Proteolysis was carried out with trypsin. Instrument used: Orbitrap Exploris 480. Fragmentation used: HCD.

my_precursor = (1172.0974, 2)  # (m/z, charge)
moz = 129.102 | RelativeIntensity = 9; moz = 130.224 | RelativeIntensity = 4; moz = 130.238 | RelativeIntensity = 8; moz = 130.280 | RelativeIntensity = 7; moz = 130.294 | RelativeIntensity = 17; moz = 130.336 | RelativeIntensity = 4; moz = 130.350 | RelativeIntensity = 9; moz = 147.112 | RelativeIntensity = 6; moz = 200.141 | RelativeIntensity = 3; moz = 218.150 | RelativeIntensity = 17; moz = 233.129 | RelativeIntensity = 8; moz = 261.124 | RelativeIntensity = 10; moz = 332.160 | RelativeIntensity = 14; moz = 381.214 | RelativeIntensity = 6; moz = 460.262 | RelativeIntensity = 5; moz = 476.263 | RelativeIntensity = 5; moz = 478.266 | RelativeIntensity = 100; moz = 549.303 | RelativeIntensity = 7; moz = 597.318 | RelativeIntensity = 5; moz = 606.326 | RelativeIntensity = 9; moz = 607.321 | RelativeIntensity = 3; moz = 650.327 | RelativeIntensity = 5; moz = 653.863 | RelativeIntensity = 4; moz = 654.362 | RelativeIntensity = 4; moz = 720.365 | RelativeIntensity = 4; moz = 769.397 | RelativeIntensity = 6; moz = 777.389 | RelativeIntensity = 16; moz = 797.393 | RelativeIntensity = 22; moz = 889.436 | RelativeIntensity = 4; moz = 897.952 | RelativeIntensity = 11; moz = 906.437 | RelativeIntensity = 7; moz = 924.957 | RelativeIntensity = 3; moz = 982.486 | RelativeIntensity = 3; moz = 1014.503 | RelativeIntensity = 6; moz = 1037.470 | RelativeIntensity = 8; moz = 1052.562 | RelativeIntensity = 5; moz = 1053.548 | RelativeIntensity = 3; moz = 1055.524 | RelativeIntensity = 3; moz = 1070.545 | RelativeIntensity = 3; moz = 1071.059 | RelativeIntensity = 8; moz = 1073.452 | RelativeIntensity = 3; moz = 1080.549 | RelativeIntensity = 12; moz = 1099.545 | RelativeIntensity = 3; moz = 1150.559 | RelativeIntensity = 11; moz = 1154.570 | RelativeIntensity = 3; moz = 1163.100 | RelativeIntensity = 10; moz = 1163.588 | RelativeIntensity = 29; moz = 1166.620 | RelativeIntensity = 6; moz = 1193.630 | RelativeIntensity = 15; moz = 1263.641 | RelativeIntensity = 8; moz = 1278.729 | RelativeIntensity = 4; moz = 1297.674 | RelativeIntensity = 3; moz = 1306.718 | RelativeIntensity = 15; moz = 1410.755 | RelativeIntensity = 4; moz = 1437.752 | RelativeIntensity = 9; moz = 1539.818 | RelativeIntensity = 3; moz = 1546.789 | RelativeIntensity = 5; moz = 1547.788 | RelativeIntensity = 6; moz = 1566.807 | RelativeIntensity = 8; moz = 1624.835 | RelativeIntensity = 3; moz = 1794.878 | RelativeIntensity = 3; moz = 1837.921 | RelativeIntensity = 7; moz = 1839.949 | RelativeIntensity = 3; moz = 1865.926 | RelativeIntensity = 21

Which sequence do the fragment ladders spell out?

Precursor at m/z 1172.0974 and 2+, hence neutral mass 2342.180 Da.

y series (read from the C-terminus; start 19.018, water plus a proton):
y1 147.112: +128.094 = K
y2 218.150: +71.038 = A
y3 381.214: +163.064 = Y
y4 478.266: +97.052 = P
y5 549.303: +71.037 = A
y6 606.326: +57.023 = G
y7 720.365: +114.039 = N
y8 777.389: +57.024 = G
y9 906.437: +129.048 = E
y10 1037.470: +131.033 = M
y11 1150.559: +113.089 = L/I
y12 1263.641: +113.082 = L/I
y(n) 1546.789: +283.148 = a gap, perhaps P + W
Delta mass, final y ion to intact peptide (MH+): 796.40 = a gap, left open

b-ion ladder, read starting at the N-terminus, from a single proton (1.007):
b(n) 476.263: +475.256 = a gap, left open
b(n) 650.327: +174.064 = a gap, perhaps A + C, or S + S
b(n) 797.393: +147.066 = F
b(n) 1080.549: +283.156 = a gap, left open
b(n) 1193.630: +113.081 = L/I
b(n) 1306.718: +113.088 = L/I
b(n) 1437.752: +131.034 = M
b(n) 1566.807: +129.055 = E
b(n) 1794.878: +228.071 = possibly N + N
b(n) 1865.926: +71.048 = A

From these steps alone: {475.256}{174.064}F{283.156}LLMEGNGAPYAK. Each L may be isoleucine.

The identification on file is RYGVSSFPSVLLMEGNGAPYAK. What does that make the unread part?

Gap 475.256 -> RYGV (475.254)
Gap 174.064 -> SS (174.064)
Gap 283.156 -> PSV (283.153)
The peptide's calculated mass is 2342.173 Da.

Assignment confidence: very high, 99%
Labelled peaks:
- y1 +K, 147.11
- y2 +A, 218.15
- y3 +Y, 381.21
- y4 +P, 478.27
- y5 +A, 549.30
- y6 +G, 606.33
- y7 +N, 720.37
- y8 +G, 777.39
- y9 +E, 906.44
- y10 +M, 1037.47
- y11 +L, 1150.56
- y12 +L, 1263.64
- y15 +PSV, 1546.79
- b4, 476.26
- b6 +SS, 650.33
- b7 +F, 797.39
- b10 +PSV, 1080.55
- b11 +L, 1193.63
- b11++, 597.32
- b12 +L, 1306.72
- b12++, 653.86
- b13 +M, 1437.75
- b14 +E, 1566.81
- b17 +GNG, 1794.88
- b17++, 897.95
- b18 +A, 1865.93
- y1-H2O, 129.10
- y2-H2O, 200.14
- b17-NH3++, 889.44
- b18-NH3++, 924.96
- a7, 769.40
- a12, 1278.73
- a18, 1837.92
- precursor-H2O++, 1163.10
- precursor-NH3++, 1163.59
- PY-CO internal, 233.13
- PY internal, 261.12
- SFP internal, 332.16
- b12++ isotope, 654.36
- y15 isotope, 1547.79